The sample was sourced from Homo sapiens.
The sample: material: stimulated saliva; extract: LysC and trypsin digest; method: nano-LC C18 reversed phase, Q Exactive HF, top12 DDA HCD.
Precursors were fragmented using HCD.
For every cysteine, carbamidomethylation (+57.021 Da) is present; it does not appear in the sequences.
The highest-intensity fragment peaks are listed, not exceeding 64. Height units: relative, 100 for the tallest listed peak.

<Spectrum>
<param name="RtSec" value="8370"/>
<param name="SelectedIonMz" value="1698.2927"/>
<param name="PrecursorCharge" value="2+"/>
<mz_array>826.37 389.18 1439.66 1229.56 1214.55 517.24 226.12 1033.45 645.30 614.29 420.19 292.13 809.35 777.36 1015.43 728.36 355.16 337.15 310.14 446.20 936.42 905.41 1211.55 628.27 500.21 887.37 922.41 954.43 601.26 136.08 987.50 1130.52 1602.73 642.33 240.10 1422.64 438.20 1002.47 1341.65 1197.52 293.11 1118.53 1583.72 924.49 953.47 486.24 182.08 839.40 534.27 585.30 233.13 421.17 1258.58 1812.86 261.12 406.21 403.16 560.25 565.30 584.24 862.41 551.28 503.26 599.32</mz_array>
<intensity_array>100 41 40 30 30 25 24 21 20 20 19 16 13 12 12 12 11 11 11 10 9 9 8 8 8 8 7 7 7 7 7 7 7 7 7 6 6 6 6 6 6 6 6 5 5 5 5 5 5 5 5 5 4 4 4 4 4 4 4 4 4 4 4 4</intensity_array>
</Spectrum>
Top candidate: FGYGYGPYQPVPEQPLYPQPYQPQYQQY
Confidence: probable
Modified residues: none | Formula: C164H215N35O45 | Calculated monoisotopic mass: 3394.5611 Da | Mass error: +2.9 ppm | Explained intensity: 82% | Bonds covered: 12 of 27 | From protein: Statherin (STATH, P02808)
Identified fragments:
* 826.37 = y6
* 389.18 = int PYQ
* 1439.66 = y11
* 1229.56 = b11
* 1214.55 = y9
* 517.24 = int QPYQ
* 226.12 = int QP
* 1033.45 = b9
* 645.30 = int PQYQQ
* 614.29 = int PQPYQ
* 420.19 = y3-H2O
* 292.13 = y2-H2O
* 809.35 = y6-NH3
* 777.36 = int PYQPQY
* 1015.43 = b9-H2O
* 728.36 = int PEQPLY
* 355.16 = int PEQ
* 337.15 = int PEQ-H2O
* 310.14 = y2
* 446.20 = int GPYQ
* 1211.55 = b11-H2O
* 887.37 = b8-H2O
* 954.43 = y7
* 601.26 = y4
* 136.08 = imm. Y
* 1602.73 = y12
* 1422.64 = y11-NH3
* 438.20 = y3
* 1197.52 = y9-NH3
* 293.11 = y2-NH3
* 1583.72 = b14
* 486.24 = int PYQP
* 182.08 = y1
* 585.30 = int PYQPV
* 233.13 = int PY-CO
* 421.17 = y3-NH3
* 1812.86 = y14
* 261.12 = int PY
* 565.30 = int PEQPL
* 584.24 = y4-NH3
* 551.28 = int PVPEQ
* 599.32 = int PLYPQ